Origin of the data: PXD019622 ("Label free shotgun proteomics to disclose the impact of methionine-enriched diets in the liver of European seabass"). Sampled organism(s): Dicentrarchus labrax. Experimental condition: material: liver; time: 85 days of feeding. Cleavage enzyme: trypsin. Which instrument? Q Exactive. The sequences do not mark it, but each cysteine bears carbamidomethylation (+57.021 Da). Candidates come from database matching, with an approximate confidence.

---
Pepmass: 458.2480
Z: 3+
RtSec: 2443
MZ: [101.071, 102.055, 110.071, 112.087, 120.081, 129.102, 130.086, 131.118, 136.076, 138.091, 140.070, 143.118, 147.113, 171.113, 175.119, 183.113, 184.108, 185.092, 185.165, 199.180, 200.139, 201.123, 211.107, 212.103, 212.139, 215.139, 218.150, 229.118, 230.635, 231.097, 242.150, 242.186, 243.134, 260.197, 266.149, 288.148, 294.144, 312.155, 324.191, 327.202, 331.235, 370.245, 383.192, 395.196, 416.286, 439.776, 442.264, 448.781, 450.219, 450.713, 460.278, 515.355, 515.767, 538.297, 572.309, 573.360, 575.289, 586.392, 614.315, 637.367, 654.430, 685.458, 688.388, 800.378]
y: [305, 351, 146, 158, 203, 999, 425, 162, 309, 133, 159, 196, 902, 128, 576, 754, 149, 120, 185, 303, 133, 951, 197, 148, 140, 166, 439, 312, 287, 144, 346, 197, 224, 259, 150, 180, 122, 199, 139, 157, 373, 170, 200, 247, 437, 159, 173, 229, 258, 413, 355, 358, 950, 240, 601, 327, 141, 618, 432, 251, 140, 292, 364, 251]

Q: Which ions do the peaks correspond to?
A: Imm-Q = 101.071, Imm-E = 102.055, y1-H2O = 129.102, y1-NH3 = 130.086, y1 = 147.113, y2-H2O = 200.139, y2-NH3 = 201.123, y2 = 218.150, b2 = 242.186, y3 = 331.235, b3 = 370.245, y4-H2O = 442.264, y4 = 460.278, y5 = 573.360, b5 = 614.315, y6 = 688.388, b7 = 800.378

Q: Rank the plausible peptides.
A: KLQEDADLELAK - high

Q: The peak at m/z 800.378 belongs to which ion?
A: m/z 800.378 is identified as b7, representing the first 7 residues (KLQEDAD), charge 1+.

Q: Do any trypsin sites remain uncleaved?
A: 1 missed, following K1.

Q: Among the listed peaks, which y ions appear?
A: y1, y2, y3, y4, y5 and y6.

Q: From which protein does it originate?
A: Eukaryotic translation initiation factor 3 subunit J (EIF3J, A0A8C4HWV0), residues 112 to 123.